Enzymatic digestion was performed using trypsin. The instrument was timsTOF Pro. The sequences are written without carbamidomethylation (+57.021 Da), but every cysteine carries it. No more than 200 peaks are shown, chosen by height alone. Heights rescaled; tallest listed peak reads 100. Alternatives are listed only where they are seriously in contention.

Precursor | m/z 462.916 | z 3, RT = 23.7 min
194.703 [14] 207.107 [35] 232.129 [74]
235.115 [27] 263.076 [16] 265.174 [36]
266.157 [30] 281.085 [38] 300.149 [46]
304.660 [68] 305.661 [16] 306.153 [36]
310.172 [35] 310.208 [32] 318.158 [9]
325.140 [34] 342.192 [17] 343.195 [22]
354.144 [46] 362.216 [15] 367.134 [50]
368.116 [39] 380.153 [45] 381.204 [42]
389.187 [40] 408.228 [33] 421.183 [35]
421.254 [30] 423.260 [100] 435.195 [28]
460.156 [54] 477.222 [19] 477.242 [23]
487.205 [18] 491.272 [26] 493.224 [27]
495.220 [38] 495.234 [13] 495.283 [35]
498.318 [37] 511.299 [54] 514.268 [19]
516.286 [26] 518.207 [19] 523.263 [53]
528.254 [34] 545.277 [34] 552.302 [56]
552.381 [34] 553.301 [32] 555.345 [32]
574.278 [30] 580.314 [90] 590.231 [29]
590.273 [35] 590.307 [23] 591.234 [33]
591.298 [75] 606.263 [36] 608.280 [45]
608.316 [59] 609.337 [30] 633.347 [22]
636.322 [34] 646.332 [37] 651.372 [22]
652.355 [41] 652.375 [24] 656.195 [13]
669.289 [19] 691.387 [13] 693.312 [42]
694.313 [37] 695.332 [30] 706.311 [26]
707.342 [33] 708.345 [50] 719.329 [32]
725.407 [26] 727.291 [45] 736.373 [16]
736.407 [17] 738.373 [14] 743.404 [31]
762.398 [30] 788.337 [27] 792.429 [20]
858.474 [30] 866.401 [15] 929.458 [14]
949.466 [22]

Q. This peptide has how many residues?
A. The peptide is 11 residues long.

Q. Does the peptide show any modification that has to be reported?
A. Negative.

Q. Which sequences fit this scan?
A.
* KHDNLQVELYK: 0.99

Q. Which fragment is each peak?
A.
mz,ion
266.16,b2
304.66,b5^2
310.17,y2
423.26,y3
477.22,b4-H2O
495.23,b4
552.30,y4
553.30,y4 iso1
590.31,b5-H2O
591.30,b5-NH3
608.32,b5
651.37,y5
736.37,b6
762.40,y6-NH3

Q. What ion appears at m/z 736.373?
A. The ion b6 accounts for m/z 736.373: the first 6 residues (KHDNLQ), charge 1+.